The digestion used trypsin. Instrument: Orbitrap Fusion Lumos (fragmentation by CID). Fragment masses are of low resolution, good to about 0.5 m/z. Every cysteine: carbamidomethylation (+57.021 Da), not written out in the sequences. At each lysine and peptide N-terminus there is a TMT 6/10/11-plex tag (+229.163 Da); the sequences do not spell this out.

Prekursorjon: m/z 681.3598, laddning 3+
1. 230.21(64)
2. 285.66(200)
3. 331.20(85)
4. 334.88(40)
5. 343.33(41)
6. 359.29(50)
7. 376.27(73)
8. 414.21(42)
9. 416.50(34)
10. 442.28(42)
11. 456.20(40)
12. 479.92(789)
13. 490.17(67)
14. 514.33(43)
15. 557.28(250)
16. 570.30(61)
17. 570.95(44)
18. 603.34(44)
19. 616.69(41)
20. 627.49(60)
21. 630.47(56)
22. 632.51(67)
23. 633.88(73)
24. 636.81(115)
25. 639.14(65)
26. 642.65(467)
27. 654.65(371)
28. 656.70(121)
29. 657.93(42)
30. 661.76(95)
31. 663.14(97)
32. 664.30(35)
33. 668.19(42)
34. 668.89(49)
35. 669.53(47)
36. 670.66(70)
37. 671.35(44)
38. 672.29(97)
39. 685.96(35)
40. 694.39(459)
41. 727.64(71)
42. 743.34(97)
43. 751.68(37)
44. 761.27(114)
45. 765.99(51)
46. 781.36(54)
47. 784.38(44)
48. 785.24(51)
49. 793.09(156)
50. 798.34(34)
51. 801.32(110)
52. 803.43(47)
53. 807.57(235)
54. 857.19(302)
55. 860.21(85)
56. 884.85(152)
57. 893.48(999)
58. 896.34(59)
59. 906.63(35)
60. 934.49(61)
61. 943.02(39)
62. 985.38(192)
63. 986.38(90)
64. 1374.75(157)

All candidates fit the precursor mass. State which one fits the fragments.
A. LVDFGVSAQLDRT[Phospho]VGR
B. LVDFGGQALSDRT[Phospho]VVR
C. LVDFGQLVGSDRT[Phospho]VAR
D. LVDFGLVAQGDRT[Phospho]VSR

A: LVDFGVSAQLDRT[Phospho]VGR. The number of matched b and y ions is 15 for A, 9 for B, 9 for C and 8 for D.

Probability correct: 0.99
Annotation: 285.66 -> y5-H3PO4^2+, 331.20 -> y3, 442.28 -> b2, 557.28 -> b3, 570.30 -> y5-H3PO4, 630.47 -> b10^2+, 668.19 -> y5, 694.39 -> y13-H3PO4^2+, 743.34 -> y13^2+ or b5-H2O, 761.27 -> b5, 765.99 -> b12^2+, 798.34 -> y7-H3PO4, 801.32 -> y14^2+ or y15-H3PO4^2+, 807.57 -> b13-H3PO4^2+, 857.19 -> b14-H3PO4^2+, 860.21 -> b6, 896.34 -> y7, 934.49 -> b15^2+, 1374.75 -> b11